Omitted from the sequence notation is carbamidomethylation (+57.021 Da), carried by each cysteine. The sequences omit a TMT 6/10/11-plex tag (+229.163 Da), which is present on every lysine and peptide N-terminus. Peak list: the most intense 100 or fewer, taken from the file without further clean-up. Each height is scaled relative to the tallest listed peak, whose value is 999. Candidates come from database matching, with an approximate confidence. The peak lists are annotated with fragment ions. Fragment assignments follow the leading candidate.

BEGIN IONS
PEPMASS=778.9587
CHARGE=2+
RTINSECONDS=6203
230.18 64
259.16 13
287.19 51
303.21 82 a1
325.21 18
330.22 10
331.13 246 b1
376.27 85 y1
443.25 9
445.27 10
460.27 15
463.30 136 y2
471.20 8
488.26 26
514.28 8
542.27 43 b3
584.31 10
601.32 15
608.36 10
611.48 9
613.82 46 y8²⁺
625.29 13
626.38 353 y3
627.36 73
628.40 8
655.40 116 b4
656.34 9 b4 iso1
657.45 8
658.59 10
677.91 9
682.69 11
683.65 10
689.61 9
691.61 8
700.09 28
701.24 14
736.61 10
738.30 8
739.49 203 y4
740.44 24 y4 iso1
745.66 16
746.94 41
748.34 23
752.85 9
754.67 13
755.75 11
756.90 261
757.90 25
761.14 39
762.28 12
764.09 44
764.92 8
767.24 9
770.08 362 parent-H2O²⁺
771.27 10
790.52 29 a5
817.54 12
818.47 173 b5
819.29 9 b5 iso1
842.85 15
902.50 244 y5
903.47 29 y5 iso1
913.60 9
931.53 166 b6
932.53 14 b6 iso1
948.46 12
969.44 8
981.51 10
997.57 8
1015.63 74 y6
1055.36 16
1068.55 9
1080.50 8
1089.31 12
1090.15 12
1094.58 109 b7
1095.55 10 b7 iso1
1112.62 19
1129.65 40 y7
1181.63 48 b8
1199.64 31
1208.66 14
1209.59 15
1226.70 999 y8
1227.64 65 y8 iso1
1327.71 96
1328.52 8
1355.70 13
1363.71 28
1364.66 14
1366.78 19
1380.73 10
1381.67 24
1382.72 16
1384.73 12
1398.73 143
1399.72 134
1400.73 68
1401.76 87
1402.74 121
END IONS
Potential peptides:
- TPNLYIYSK (99%)
Mods: only the fixed ones; Elemental formula: C68[13C]8H119N13[15N]2O19; Precursor mass error: +0.8 ppm; Backbone bonds with an ion: 8 of 8; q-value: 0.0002

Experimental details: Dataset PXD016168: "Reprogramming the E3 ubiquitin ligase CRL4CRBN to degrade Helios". Organism: Homo sapiens. Protease used: trypsin. Mass spectrometer Orbitrap Fusion Lumos, fragmentation CID. Fragment tolerance: 0.5 m/z.